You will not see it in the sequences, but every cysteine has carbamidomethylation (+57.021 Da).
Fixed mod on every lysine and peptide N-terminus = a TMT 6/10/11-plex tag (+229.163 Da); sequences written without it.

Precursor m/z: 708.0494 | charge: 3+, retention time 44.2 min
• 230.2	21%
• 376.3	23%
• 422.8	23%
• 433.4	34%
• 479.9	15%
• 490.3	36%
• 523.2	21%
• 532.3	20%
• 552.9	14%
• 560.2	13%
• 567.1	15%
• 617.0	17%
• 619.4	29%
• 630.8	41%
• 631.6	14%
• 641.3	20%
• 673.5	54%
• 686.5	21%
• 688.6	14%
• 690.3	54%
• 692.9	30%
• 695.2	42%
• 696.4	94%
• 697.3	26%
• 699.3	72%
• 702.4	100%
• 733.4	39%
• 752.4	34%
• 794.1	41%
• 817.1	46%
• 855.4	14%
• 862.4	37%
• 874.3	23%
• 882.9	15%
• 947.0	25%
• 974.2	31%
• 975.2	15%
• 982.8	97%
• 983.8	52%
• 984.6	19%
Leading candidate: KQENSSQENENK
Chance of being right: 0.99
Calculated monoisotopic mass: 2121.1271 Da; Mass error: -0.3 ppm; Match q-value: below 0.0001; Source protein: AT-rich interactive domain-containing protein 5B (ARID5B, Q14865); Residues: 424-435; Organism: Homo sapiens; Measured neutral mass: 2121.126 Da; Residues whose order the peaks leave open: K1-E3
Marked peaks:
376.3  y1
422.8  b3(2+)
479.9  b4(2+)
490.3  y2
523.2  b5(2+)
567.1  b6(2+)
619.4  y3
630.8  b7(2+)
686.5  b8-H2O(2+)
702.4  p-H2O(3+)
733.4  y4
752.4  b9(2+)
817.1  b10(2+)
862.4  y5
874.3  b11(2+)

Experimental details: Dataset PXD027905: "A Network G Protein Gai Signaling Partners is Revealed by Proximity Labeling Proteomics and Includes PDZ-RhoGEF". The analysed material came from Homo sapiens. The enzyme used for digestion was trypsin. Run on Orbitrap Fusion, fragmented with CID. Expect fragment mass errors of up to 0.5 m/z.